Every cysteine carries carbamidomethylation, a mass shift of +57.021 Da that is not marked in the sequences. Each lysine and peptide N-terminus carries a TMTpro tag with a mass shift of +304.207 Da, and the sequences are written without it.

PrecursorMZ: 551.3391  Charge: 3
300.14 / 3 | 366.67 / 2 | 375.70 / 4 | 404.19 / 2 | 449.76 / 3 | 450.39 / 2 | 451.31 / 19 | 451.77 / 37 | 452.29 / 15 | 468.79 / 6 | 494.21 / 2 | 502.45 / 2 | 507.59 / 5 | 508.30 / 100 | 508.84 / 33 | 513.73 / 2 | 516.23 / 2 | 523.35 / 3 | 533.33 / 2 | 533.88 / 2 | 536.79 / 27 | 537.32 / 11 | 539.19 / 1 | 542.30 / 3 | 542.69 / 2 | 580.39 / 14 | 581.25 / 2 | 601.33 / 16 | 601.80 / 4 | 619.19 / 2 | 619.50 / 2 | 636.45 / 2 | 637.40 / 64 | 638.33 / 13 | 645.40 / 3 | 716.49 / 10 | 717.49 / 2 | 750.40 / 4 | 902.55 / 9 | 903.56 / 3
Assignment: QLVAWLGEK [99%]
Formula: C65[13C]14H128N14[15N]4O19 | Monoisotopic mass: 1650.9954 Da | Bond coverage: 6 of 8 | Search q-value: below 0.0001 | Source protein: Aminopeptidase N (KY5_1979c, A0A291Q691) | Residues: 392-400 | Taxon: Streptomyces formicae
Labelled peaks:
300.14 / 3 = ? | 366.67 / 2 = ? | 375.70 / 4 = y4 2+ | 404.19 / 2 = ? | 449.76 / 3 = ? | 450.39 / 2 = ? | 451.31 / 19 = y1 | 451.77 / 37 = b5 2+ | 452.29 / 15 = ? | 468.79 / 6 = y5 2+ | 494.21 / 2 = ? | 502.45 / 2 = ? | 507.59 / 5 = ? | 508.30 / 100 = b6 2+ | 508.84 / 33 = ? | 513.73 / 2 = ? | 516.23 / 2 = ? | 523.35 / 3 = ? | 533.33 / 2 = ? | 533.88 / 2 = ? | 536.79 / 27 = b7 2+ | 537.32 / 11 = ? | 539.19 / 1 = ? | 542.30 / 3 = ? | 542.69 / 2 = ? | 580.39 / 14 = y2 | 581.25 / 2 = y2 13C | 601.33 / 16 = b8 2+ or y8-H2O 2+ | 601.80 / 4 = ? | 619.19 / 2 = ? | 619.50 / 2 = ? | 636.45 / 2 = ? | 637.40 / 64 = y3 | 638.33 / 13 = y3 13C | 645.40 / 3 = b3 | 716.49 / 10 = b4 | 717.49 / 2 = b4 13C | 750.40 / 4 = y4 | 902.55 / 9 = b5 | 903.56 / 3 = b5 13C

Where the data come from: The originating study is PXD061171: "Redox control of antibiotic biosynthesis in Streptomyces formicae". The origin of the sample is Streptomyces formicae. The sample: material: whole-cell biomass; medium: SFM agar; time: 5 days growth. Proteins were proteolysed with trypsin. MS instrument: Orbitrap Eclipse | fragmentation: CID. Fragments were measured at unit resolution, so match them within 0.5 m/z.